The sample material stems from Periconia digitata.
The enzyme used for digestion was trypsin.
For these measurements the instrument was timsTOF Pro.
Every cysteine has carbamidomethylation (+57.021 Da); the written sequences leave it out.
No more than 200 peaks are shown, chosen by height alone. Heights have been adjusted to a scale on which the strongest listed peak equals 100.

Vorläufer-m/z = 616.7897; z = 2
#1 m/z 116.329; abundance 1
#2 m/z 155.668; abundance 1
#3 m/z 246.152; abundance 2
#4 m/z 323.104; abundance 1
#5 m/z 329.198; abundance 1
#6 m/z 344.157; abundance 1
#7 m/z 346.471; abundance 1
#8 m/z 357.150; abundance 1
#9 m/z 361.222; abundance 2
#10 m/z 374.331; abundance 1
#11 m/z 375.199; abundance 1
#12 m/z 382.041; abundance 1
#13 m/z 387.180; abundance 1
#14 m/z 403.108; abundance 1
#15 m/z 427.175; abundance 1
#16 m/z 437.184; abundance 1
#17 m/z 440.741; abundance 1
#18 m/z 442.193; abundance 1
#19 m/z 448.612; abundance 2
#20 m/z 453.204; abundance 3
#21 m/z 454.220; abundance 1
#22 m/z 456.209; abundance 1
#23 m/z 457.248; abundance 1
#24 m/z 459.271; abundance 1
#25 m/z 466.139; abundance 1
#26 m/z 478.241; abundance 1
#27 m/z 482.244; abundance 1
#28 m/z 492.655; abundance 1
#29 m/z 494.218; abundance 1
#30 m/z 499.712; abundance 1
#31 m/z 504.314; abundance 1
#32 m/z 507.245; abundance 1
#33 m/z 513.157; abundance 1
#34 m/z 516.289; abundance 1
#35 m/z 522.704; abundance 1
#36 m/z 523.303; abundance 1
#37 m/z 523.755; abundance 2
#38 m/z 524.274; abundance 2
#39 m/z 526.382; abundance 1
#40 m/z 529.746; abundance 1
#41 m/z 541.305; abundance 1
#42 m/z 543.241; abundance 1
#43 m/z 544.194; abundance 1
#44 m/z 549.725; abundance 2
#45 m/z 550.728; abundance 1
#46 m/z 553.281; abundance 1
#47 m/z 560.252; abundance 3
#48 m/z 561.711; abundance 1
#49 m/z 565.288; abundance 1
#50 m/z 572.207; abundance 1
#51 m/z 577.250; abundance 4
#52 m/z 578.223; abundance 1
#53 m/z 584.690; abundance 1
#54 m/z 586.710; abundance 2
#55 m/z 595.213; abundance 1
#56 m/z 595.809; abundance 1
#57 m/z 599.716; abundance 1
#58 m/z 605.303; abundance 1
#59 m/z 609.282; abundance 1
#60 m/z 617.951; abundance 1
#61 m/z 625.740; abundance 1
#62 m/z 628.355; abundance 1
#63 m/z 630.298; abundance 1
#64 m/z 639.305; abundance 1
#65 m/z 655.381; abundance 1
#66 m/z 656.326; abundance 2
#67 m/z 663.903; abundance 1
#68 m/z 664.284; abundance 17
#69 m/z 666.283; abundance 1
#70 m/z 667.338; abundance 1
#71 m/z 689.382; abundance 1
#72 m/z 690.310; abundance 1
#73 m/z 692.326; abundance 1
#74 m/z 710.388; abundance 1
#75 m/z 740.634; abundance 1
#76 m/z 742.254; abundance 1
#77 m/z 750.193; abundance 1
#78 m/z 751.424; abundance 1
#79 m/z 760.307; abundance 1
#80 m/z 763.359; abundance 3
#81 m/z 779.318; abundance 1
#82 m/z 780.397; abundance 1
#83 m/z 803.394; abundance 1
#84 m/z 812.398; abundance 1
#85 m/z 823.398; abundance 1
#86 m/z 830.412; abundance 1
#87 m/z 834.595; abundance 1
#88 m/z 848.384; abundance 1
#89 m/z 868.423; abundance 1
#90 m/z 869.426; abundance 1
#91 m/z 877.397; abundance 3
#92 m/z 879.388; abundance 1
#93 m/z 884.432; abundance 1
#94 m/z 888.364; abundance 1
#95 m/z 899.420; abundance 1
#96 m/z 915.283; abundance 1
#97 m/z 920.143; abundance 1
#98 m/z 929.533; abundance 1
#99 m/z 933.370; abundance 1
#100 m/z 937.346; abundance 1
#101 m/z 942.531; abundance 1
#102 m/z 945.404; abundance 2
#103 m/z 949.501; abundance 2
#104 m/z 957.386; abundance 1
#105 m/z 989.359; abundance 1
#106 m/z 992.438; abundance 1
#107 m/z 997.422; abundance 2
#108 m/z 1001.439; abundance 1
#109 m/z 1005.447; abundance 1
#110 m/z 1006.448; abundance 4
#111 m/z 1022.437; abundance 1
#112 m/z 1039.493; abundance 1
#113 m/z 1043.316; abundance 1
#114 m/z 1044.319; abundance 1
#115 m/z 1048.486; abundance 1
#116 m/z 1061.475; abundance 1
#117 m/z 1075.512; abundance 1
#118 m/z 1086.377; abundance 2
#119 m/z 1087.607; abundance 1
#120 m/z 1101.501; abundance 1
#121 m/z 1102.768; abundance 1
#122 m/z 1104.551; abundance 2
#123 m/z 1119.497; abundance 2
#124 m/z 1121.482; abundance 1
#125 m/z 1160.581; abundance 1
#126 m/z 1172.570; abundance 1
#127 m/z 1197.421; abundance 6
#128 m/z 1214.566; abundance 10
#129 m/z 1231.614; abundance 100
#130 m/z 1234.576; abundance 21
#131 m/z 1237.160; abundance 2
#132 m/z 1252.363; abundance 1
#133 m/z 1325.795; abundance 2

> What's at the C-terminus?
Arginine [R].

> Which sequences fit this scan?
LGGQNVSSEDAR
Posterior probability: 99%

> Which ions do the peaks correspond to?
246.152 y2, 577.250 y5, 664.284 y6, 763.359 y7, 877.397 y8, 1005.447 y9, 1119.497 y11, 560.252 y11++, 656.326 b7, 344.157 y3-NH3, 494.218 y9-H2O++, 1101.501 y11-H2O, 453.204 b5-NH3, 639.305 b7-NH3

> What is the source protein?
Chalcone isomerase domain-containing protein (PDIGIT_LOCUS5983, A0A9W4UBF9), residues 418 to 429.